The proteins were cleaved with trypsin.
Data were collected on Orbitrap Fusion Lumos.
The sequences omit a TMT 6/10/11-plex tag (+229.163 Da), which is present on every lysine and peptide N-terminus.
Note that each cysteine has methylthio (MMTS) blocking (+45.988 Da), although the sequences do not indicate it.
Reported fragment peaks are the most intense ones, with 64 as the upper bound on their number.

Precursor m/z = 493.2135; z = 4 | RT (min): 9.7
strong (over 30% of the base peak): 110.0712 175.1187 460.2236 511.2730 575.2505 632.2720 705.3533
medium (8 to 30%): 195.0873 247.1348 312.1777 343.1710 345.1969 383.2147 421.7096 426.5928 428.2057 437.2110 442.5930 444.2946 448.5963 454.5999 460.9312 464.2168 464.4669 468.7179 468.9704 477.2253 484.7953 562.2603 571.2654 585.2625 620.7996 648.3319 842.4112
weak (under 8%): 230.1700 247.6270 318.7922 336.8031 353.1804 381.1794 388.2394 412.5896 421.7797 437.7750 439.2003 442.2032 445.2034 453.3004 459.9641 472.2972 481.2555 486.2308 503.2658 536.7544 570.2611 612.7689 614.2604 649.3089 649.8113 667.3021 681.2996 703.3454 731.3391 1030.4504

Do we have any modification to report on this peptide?
Yes. To report: phosphorylation on S6.

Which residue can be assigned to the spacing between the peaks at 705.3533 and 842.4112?
The gap equals 137.0579 and corresponds to histidine (H), which has a residue mass of 137.0589.

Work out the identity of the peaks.
175.1187 y1 +R, 312.1777 y2 +H, 383.2147 y3 +A, 511.2730 y4 +Q, 648.3319 y5 +H, 705.3533 y6 +G, 353.1804 y6^2, 842.4112 y7 +H, 421.7096 y7^2, 486.2308 y8^2 +E, 536.7544 y9^2 +T, 345.1969 b1 +D, 460.2236 b2 +D, 575.2505 b3 +D, 632.2720 b4 +G, 731.3391 b5 +V, 247.6270 y4-NH3^2, 477.2253 y8-H2O^2, 571.2654 y10-H3PO4^2, 620.7996 y11-H3PO4^2, 649.3089 y12-H3PO4^2, 614.2604 b4-H2O, 1030.4504 b8-H3PO4, 612.7689 b10-H3PO4^2, 681.2996 b11-H3PO4^2, 703.3454 a5, 468.7179 p-H3PO4^4, 195.0873 internal HG, 110.0712 immonium H, 230.1700 tag ion, 468.9704 p-H3PO4^4 13C, 649.8113 y12-H3PO4^2 13C

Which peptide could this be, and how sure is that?
- DDDGVS[Phospho]TEHGHQAHR: 85%
- DDDGVST[Phospho]EHGHQAHR: 10%

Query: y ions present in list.
y1, y2, y3, y4, y5, y6, y7, y8 and y9.